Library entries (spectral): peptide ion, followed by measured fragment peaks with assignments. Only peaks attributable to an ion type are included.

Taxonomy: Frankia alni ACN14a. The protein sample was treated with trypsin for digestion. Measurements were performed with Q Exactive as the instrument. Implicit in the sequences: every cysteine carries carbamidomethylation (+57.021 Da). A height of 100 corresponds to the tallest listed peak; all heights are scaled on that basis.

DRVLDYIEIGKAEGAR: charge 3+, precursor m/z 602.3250
136.0759 ... 32 [imm(Y)]; 158.0923 ... 5 [y1-NH3]; 175.1193 ... 27 [y1]; 185.1656 ... 5 [int. VL-CO]; 186.1235 ... 23 [int. GK]; 213.1589 ... 4 [int. VL]; 215.1383 ... 7 [int. IE-CO]; 243.1348 ... 6 [int. IE];
255.1087 ... 5 [b2-NH3]; 303.1776 ... 18 [y3]; 316.1797 ... 13 [y6²⁺]; 344.6907 ... 23 [y7²⁺]; 401.2337 ... 19 [y8²⁺]; 432.2202 ... 16 [y4]; 456.7483 ... 6 [y9-H2O²⁺]; 465.7543 ... 8 [y9²⁺];
484.2906 ... 6 [b4]; 503.2575 ... 61 [y5]; 563.9791 ... 9 [y15³⁺]; 596.6530 ... 6 [p-NH3³⁺]; 599.3149 ... 55 [b5]; 631.3527 ... 20 [y6]; 688.3746 ... 100 [y7]; 762.3789 ... 82 [b6];
801.4581 ... 39 [y8]; 875.4620 ... 33 [b7]; 912.4902 ... 6 [y9-H2O]; 930.4993 ... 35 [y9]; 976.5077 ... 10 [a8]; 1004.5062 ... 72 [b8]; 1117.5923 ... 10 [b9]; 1174.6140 ... 8 [b10]
Confidence: confident